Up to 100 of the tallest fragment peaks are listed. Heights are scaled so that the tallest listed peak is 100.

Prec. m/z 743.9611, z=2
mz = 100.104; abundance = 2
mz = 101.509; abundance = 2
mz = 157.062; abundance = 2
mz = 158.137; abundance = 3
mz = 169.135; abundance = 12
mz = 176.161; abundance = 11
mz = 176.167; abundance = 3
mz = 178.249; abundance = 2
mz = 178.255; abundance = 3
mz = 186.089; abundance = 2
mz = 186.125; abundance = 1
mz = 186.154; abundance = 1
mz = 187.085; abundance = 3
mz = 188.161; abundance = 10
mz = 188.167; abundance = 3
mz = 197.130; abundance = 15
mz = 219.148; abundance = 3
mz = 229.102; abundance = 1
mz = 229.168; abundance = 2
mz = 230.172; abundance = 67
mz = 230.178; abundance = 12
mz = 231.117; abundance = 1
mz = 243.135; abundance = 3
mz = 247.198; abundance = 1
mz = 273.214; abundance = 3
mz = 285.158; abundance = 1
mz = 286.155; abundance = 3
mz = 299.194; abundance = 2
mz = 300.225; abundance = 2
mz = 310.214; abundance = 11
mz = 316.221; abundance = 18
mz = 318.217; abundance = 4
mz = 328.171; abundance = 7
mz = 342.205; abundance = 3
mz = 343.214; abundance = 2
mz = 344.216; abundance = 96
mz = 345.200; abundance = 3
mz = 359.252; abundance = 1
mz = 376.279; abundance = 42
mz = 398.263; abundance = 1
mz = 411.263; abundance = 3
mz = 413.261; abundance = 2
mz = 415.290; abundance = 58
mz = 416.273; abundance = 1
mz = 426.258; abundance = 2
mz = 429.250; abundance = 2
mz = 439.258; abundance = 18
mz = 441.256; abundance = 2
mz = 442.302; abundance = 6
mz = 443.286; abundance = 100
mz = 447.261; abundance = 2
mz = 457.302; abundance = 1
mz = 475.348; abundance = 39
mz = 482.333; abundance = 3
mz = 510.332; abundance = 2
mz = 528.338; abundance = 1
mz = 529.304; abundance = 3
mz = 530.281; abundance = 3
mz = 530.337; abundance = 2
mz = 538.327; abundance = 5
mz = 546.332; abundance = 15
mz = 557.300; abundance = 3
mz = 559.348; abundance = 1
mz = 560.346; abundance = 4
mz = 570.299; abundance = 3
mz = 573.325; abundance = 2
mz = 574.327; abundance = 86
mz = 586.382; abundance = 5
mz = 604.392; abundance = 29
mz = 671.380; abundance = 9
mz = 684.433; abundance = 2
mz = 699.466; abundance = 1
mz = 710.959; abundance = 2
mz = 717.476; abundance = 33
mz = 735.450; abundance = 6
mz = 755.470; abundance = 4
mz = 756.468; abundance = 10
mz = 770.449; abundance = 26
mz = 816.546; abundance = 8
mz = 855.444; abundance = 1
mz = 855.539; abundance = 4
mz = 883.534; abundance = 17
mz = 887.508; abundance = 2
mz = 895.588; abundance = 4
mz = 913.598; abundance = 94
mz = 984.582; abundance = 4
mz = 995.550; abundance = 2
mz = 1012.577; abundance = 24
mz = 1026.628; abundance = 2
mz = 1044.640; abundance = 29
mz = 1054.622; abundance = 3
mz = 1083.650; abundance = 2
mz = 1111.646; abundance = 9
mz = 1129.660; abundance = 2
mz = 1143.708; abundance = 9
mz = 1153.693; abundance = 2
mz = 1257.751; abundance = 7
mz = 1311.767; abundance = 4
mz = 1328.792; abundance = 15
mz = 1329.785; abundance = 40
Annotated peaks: 376.279 -> y1; 475.348 -> y2; 604.392 -> y3; 717.476 -> y4; 816.546 -> y5; 913.598 -> y6; 457.302 -> y6(2+); 1044.640 -> y7; 1143.708 -> y8; 344.216 -> b1; 443.286 -> b2; 574.327 -> b3; 671.380 -> b4; 770.449 -> b5; 883.534 -> b6; 1012.577 -> b7; 1111.646 -> b8; 359.252 -> y1-NH3; 586.382 -> y3-H2O; 699.466 -> y4-H2O; 895.588 -> y6-H2O; 1026.628 -> y7-H2O; 426.258 -> b2-NH3; 557.300 -> b3-NH3; 995.550 -> b7-NH3; 316.221 -> a1; 415.290 -> a2; 546.332 -> a3; 855.539 -> a6; 984.582 -> a7; 1083.650 -> a8; 735.450 -> prec-NH3(2+); 169.135 -> internal PV-CO; 197.130 -> internal PV; 229.102 -> internal MP; 231.117 -> internal VM; 243.135 -> internal LE; 310.214 -> internal PVL; 328.171 -> internal VMP; 342.205 -> internal VLE; 439.258 -> internal PVLE; 441.256 -> internal MPVL; 538.327 -> internal PVLEV; 230.172 -> whole tag
Best hit: (tmt)-NVMPVLEVK(tmt), near certain, 99%
Elemental formula: C62[13C]8H121N13[15N]2O17S | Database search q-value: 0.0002 | Source protein: Small ribosomal subunit protein uS7 (rpsG, B8G1W2) | Species: Desulfitobacterium hafniense | Neutral mass: 1485.908 Da | Order not fixed by the main ion series: none

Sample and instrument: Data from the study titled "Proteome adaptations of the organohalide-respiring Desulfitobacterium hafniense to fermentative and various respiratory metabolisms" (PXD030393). The sample was obtained from Desulfitobacterium hafniense DCB-2. Experimental condition: strain: DCB-2; material: cells; extract: OFF-Gel peptide fraction; fraction: 07. The protease used was trypsin. Acquisition: HCD on Orbitrap Fusion Lumos.